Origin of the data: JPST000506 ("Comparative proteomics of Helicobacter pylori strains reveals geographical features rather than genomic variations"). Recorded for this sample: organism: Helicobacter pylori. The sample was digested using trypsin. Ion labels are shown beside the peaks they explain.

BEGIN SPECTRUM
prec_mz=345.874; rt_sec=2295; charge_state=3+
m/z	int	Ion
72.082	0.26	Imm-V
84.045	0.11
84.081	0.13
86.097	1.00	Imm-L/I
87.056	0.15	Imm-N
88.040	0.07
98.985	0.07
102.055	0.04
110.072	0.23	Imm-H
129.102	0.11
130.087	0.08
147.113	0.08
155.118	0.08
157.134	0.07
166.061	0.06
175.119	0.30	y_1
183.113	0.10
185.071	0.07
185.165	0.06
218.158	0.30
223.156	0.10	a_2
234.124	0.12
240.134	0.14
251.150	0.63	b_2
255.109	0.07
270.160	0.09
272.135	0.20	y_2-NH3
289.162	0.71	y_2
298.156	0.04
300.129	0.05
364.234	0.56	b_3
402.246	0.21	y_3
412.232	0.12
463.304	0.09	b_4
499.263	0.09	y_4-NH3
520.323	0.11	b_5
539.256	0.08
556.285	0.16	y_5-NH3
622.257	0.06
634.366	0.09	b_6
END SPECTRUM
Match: LHLVGNINR, probability 0.99
Formula: C45H78N16O12; Calculated mass: 1034.5985 Da; Matched intensity: 69%; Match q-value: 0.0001; From protein: L-seryl-tRNA(Sec) selenium transferase (selA, O26043); Observed mass: 1034.600 Da